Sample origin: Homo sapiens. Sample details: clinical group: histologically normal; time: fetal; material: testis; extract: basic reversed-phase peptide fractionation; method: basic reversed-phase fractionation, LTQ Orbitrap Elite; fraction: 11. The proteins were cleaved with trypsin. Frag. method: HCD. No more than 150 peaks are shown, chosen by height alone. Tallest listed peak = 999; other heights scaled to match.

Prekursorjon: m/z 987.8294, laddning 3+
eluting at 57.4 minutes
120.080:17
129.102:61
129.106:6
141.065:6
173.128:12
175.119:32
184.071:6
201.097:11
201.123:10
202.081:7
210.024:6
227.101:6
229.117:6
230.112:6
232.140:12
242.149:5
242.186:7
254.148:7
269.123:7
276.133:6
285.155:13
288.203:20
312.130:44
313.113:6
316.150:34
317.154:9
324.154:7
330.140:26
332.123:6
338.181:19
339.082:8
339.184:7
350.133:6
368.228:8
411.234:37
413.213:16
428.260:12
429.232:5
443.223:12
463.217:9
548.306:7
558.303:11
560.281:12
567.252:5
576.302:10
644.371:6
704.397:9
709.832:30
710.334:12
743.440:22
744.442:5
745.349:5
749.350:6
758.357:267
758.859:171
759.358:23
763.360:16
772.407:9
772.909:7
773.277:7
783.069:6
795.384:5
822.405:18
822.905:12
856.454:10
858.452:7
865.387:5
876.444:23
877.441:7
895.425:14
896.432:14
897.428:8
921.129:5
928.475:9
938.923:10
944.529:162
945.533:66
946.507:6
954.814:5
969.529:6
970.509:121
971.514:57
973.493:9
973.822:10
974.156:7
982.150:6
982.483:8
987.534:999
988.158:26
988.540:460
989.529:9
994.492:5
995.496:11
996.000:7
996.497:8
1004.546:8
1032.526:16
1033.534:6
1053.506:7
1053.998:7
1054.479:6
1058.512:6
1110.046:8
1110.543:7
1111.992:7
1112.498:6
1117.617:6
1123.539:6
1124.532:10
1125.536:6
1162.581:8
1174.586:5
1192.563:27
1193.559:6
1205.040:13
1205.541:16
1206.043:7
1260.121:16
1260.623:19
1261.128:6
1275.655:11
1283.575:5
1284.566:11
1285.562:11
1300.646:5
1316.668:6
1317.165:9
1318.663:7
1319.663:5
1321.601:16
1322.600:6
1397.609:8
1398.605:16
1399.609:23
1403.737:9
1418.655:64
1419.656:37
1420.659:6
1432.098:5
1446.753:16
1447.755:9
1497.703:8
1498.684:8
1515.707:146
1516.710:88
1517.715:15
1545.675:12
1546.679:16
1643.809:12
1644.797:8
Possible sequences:
1. [Carbamyl]-GTQLGDKLDSFIKPPEC[Carbamidomethyl]SSDVNLELR - almost certain
Modified residues: carbamylation on the N-terminus and carbamidomethylation on C17; Calculated mass: 2960.4550 Da; Explained intensity: 36%; Cleavages seen: 16 of 25; Species: Homo sapiens
Peak labels: 120.080 imm F | 175.119 y1 | 184.071 b2-18 | 201.123 internal LD-28 | 202.081 b2 | 227.101 internal PE | 229.117 internal LD | 230.112 internal TQ | 242.149 internal QL | 242.186 internal KL | 288.203 y2 | 312.130 b3-18 | 313.113 b3-17 | 316.150 internal LDS | 317.154 internal LDS isotope | 324.154 internal PPE | 330.140 b3 | 332.123 internal DSF-18 | 350.133 internal DSF | 443.223 b4 | 463.217 internal LDSF | 644.371 y5 | 709.832 y12^2+ | 710.334 y12^2+ isotope | 743.440 y6 | 744.442 y6 isotope | 749.350 y13-18^2+ | 758.357 y13^2+ | 758.859 y13^2+ isotope | 759.358 y13^2+ 2nd isotope | 772.407 b14^2+ | 772.909 b14^2+ isotope | 822.405 y14^2+ | 822.905 y14^2+ isotope | 856.454 b8 | 876.444 b16-18^2+ | 928.475 y8-17 | 982.150 p-17^3+ | 982.483 p-17^3+ isotope | 1032.526 y9 | 1033.534 y9 isotope | 1053.506 y18^2+ | 1058.512 b10 | 1110.046 y19^2+ | 1110.543 y19^2+ isotope | 1192.563 y10 | 1193.559 y10 isotope | 1260.121 y22^2+ | 1260.623 y22^2+ isotope | 1261.128 y22^2+ 2nd isotope | 1300.646 b12-18 | 1316.668 y23^2+ | 1317.165 y23^2+ isotope | 1318.663 b12 | 1319.663 b12 isotope | 1321.601 y11 | 1322.600 y11 isotope | 1418.655 y12 | 1419.656 y12 isotope | 1420.659 y12 2nd isotope | 1446.753 b13 | 1447.755 b13 isotope | 1497.703 y13-18 | 1498.684 y13-17 | 1515.707 y13 | 1516.710 y13 isotope | 1517.715 y13 2nd isotope | 1643.809 y14